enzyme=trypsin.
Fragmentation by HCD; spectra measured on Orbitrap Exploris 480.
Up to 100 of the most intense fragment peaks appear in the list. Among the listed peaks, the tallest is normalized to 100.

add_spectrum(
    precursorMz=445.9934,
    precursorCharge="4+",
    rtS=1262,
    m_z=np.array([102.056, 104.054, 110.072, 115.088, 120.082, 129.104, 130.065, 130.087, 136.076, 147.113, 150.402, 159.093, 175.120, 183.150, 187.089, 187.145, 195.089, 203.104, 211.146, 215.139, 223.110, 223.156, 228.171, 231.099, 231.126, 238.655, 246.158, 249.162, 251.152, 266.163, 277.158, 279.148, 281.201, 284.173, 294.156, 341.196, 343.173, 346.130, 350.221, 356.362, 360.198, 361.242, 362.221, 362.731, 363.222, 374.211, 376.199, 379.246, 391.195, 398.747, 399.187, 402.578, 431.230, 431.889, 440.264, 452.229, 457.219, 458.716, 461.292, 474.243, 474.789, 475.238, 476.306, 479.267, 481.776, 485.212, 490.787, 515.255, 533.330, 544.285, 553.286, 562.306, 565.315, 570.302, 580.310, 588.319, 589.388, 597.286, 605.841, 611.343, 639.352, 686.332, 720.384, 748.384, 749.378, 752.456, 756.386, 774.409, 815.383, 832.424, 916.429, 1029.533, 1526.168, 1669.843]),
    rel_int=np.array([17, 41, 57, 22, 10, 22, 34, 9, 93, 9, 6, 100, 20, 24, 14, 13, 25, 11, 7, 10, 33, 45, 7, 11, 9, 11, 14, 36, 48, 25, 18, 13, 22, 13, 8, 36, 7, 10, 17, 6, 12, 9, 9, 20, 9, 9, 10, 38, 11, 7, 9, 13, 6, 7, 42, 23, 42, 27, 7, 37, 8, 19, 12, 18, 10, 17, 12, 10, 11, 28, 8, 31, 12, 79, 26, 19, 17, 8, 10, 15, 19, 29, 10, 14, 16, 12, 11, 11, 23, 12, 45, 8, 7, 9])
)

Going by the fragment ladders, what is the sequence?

At charge 4+, a precursor m/z of 445.9934 gives a neutral mass of 1779.944 Da.

y-ion ladder, read starting at the C-terminus, from H2O plus a proton (19.018):
y1 147.113: +128.095 = K
y2 284.173: +137.060 = H
y3 341.196: +57.023 = G
y4 440.264: +99.068 = V
y6 686.332: +246.068 = a gap that could be D + M
y7 815.383: +129.051 = E
y8 916.429: +101.046 = T
Mass difference, last y ion to MH+: 864.52 = an open gap

b series (read from the N-terminus; start 1.007, a proton):
b2 266.163: +265.156 = a gap that could be H + K
b3 379.246: +113.083 = L/I
b4 476.306: +97.060 = P
b5 589.388: +113.082 = L/I
b6 752.456: +163.068 = Y

Between the cleavages of b 752.456 and y 916.429, by the precursor mass: 113.07 = L/I

Reading, N- to C-terminus: (265.156 Da)LPLYLTE(246.068 Da)VGHK (unresolved stretches are given as masses). L is written for L/I.

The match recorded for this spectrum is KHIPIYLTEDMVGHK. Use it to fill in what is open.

265.156: KH, 265.154 by calculation
246.068: DM, 246.067 by calculation
Total: 1779.934 Da calculated, 1779.944 Da from the precursor.

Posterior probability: 0.99
Matched peaks: 147.113 (y1), 284.173 (y2), 341.196 (y3), 440.264 (y4), 686.332 (y6), 815.383 (y7), 916.429 (y8), 458.716 (y8^2), 515.255 (y9^2), 266.163 (b2), 379.246 (b3), 476.306 (b4), 238.655 (b4^2), 589.388 (b5), 752.456 (b6), 605.841 (b10^2), 749.378 (b13^2), 129.104 (y1-18), 130.087 (y1-17), 399.187 (y7-18^2), 361.242 (b3-18), 362.221 (b3-17), 474.789 (b8-18^2), 294.156 (internal-VGH), 374.211 (internal-PIY), 461.292 (internal-HIPI), 102.056 (imm. E), 104.054 (imm. M), 110.072 (imm. H), 136.076 (imm. Y)